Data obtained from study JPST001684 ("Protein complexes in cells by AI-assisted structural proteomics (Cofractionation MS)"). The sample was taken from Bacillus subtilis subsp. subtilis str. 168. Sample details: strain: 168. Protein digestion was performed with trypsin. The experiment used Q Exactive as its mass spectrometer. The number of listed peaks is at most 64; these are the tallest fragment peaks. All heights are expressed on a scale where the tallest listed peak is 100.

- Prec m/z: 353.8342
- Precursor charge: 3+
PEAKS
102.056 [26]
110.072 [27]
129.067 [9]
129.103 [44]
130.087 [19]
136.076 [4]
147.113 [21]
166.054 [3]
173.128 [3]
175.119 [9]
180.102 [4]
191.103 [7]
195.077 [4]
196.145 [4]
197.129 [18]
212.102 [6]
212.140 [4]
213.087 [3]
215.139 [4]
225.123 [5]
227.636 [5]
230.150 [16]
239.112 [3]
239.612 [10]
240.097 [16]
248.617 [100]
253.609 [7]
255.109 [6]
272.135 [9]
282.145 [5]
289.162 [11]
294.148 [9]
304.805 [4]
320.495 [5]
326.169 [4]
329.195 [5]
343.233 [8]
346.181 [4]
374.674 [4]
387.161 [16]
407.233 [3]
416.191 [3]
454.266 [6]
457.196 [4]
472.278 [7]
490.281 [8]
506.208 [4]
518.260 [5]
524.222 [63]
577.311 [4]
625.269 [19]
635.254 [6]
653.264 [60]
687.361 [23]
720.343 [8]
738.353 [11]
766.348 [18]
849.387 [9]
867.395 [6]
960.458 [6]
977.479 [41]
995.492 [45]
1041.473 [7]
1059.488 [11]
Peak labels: 147.113 y1 +K; 294.148 y2 +M[+15.9949]; 407.233 y3 +L; 272.135 b2 +DR; 387.161 b3 +D; 524.222 b4 +H; 653.264 b5 +E; 766.348 b6 +L; 457.196 b7^2+ +M[+15.9949]; 129.103 y1-18; 130.087 y1-17; 230.150 y2-64; 343.233 y3-64; 472.278 y4-64; 518.260 y4-18; 255.109 b2-17; 506.208 b4-18; 253.609 b4-18^2+; 635.254 b5-18; 374.674 b6-18^2+; 849.387 b7-64; 625.269 a5; 738.353 a6; 1059.488 prec; 102.056 E immonium; 110.072 H immonium
Assignment: DRDHELM[+15.9949]K, 99%
Modifications: oxidation on M7
Molecular formula: C42H70N14O16S
Error: -0.7 ppm
Intensity explained: 51%
Bonds covered: 6 of 7
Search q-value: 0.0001
Protein match: Histidine--tRNA ligase (hisS, O32039)
Location: 212-219
Protein's organism: Bacillus subtilis
Precursor neutral mass: 1058.481 Da
Order not shown by the fragments: D1-R2